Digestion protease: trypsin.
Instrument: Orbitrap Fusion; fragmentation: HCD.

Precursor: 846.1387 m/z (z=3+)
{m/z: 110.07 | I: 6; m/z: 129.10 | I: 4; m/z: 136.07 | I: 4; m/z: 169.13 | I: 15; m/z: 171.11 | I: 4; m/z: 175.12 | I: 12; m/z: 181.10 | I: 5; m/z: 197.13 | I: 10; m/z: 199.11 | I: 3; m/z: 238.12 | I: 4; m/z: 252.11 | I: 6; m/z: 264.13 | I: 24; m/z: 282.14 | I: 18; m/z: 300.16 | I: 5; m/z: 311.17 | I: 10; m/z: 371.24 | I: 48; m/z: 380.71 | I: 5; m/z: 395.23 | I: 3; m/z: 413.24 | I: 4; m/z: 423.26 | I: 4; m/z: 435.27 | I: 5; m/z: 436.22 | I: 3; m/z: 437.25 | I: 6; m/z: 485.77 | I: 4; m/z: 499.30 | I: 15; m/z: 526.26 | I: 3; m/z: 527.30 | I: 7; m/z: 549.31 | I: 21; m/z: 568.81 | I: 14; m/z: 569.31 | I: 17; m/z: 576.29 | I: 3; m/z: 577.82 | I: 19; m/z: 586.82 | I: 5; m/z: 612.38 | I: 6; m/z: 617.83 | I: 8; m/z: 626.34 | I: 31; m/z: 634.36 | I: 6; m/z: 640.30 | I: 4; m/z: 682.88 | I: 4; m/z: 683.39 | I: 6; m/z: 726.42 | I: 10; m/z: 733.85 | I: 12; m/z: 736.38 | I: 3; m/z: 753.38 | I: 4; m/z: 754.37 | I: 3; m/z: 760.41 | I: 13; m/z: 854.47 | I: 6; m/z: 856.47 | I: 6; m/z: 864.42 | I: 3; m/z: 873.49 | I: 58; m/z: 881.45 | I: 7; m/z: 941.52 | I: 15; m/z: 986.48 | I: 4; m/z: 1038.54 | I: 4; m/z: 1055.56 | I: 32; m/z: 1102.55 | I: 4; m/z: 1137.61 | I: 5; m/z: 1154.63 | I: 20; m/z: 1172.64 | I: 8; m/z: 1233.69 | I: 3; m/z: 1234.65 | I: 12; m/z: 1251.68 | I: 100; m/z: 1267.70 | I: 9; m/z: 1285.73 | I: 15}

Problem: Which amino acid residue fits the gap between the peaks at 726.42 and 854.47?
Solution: Peak-to-peak difference 128.05; matches glutamine (Q), residue mass 128.06.

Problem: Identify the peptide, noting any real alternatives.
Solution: LAIHNPNLPTTLPVNSQNIQPVR, 0.99

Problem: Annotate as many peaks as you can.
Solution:
* 175.12 = y1
* 371.24 = y3
* 499.30 = y4
* 612.38 = y5
* 726.42 = y6
* 854.47 = y7
* 941.52 = y8
* 1055.56 = y9
* 1154.63 = y10
* 577.82 = y10++
* 1251.68 = y11
* 626.34 = y11++
* 682.88 = y12++
* 435.27 = b4
* 549.31 = b5
* 760.41 = b7
* 380.71 = b7++
* 873.49 = b8
* 437.25 = b8++
* 485.77 = b9++
* 1172.64 = b11
* 586.82 = b11++
* 1285.73 = b12
* 1038.54 = y9-NH3
* 1137.61 = y10-NH3
* 568.81 = y10-H2O++
* 1234.65 = y11-NH3
* 617.83 = y11-NH3++
* 856.47 = b8-NH3
* 527.30 = b10-H2O++
* 1267.70 = b12-H2O
* 634.36 = b12-H2O++
* 683.39 = b13-NH3++
* 169.13 = int PV-CO
* 171.11 = int PT-CO
* 181.10 = int PT-H2O
* 197.13 = int PV
* 199.11 = int PT
* 252.11 = int HN
* 282.14 = int PTT-H2O
* 300.16 = int PTT
* 311.17 = int PVN
* 413.24 = int LPTT
* 526.26 = int PVNSQ
* 640.30 = int PVNSQN
* 110.07 = imm H
* 569.31 = y10-H2O++ M+1

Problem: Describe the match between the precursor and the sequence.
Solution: The error is +0.8 ppm relative to the theoretical m/z of 846.1380.